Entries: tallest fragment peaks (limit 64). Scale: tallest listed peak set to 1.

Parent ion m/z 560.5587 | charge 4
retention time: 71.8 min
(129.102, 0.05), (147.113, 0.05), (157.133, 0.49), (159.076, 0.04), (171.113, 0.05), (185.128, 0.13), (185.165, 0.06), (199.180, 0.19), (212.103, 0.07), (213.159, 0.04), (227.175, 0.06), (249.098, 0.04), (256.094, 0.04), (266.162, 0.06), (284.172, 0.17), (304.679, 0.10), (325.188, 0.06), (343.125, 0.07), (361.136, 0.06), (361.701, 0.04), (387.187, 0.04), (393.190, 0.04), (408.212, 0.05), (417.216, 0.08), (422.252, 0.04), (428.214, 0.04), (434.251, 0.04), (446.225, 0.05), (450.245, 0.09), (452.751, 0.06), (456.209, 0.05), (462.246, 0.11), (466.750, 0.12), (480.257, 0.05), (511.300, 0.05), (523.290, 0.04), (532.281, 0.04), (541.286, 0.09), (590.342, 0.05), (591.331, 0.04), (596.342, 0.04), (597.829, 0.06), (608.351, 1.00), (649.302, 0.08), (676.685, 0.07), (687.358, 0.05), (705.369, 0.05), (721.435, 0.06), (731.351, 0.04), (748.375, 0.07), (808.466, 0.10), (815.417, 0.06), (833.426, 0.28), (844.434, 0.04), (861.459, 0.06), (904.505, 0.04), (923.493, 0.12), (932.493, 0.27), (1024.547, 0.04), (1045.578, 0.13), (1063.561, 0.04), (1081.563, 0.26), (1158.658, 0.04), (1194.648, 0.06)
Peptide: AIQHPGTQVLIGTDSIPNLHK (prob. 99%)
Formula: C99H163N29O30 | Theoretical neutral mass: 2238.2121 Da | Mass error: -2.8 ppm | Bonds covered: 15 of 20 | Neutral mass: 2238.206 Da
Interpreted peaks: y1-18 129.10, y1 147.11, a2 157.13, GT internal 159.08, IG internal 171.11, b2 185.13, VL-28 internal 185.17, LI-28 internal 199.18, PN internal 212.10, VL internal 213.16, LI internal 227.18, y2-18 266.16, y2 284.17, y5^2 304.68, IPN internal 325.19, GTDS internal 361.14, IGTD internal 387.19, HPGT internal 393.19, b8-18^2 408.21, b8^2 417.22, a4 422.25, b4 450.25, y8^2 462.25, b9^2 466.75, y4 511.30, b10^2 523.29, y10-18^2 532.28, y10^2 541.29, PGTQVL internal 596.34, y11^2 597.83, y5 608.35, b7-18 687.36, b7 705.37, y6 721.44, y7 808.47, b8-18 815.42, b8 833.43, a9 904.51, y8 923.49, b9 932.49, y9 1024.55, b10 1045.58, y10-18 1063.56, y10 1081.56, b11 1158.66, y11 1194.65

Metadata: Peptides were generated by digestion with trypsin. Fragmentation by HCD; spectra measured on Orbitrap Exploris 480.